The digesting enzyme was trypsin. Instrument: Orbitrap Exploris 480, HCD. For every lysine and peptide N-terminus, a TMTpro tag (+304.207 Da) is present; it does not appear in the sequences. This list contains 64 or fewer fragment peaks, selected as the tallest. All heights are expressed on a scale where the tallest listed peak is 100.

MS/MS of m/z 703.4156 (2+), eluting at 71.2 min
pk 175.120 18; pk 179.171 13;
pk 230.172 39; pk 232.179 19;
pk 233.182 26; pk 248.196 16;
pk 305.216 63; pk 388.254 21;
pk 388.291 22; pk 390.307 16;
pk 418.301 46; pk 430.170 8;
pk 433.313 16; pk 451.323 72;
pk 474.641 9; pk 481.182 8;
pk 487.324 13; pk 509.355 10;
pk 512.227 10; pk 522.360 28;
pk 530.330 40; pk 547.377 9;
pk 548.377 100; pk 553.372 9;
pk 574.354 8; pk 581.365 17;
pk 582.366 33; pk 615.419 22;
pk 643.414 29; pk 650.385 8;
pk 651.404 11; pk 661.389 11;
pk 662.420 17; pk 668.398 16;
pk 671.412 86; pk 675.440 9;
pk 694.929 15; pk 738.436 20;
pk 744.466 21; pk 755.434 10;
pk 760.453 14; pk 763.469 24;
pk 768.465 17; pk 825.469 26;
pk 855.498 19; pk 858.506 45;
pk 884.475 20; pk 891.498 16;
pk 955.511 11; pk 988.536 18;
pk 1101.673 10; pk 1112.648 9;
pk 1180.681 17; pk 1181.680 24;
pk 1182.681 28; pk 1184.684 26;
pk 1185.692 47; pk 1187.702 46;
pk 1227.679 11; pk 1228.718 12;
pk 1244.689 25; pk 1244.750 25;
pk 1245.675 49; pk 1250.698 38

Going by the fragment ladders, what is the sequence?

For precursor m/z 703.4156 and charge 2+: neutral mass 1404.817 Da.

Here is the y series, read from the C-terminus and starting from water plus a proton (19.018):
y1 451.323: +432.305 = K(+304.21)
y2 522.360: +71.037 = A
y3 651.404: +129.044 = E
y4 738.436: +87.032 = S
y5 825.469: +87.033 = S
y6 988.536: +163.067 = Y
From: last y ion; to: whole peptide (MH+); difference: 417.29 = L/I with the terminal +304.21

With a proton (1.007) as the starting point, the b ladder from the N-terminus reads:
b1 418.301: +417.294 = L/I with the terminal +304.21
b2 581.365: +163.064 = Y
b3 668.398: +87.033 = S
b4 755.434: +87.036 = S
b5 884.475: +129.041 = E
b6 955.511: +71.036 = A
From the final b ion to the whole peptide (MH+ minus water): 432.30 = K(+304.21)

The match is LYSSEAK (calculated mass 1404.811 Da). The mass differences alone cannot distinguish L from I.

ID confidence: very strong
Identified fragments: y1 (451.323), y2 (522.360), y3 (651.404), y4 (738.436), y5 (825.469), y6 (988.536), b1 (418.301), b2 (581.365), b3 (668.398), b4 (755.434), b5 (884.475), b6 (955.511), y1-H2O (433.313), b3-H2O (650.385), a1 (390.307), a2 (553.372), intact tag (305.216)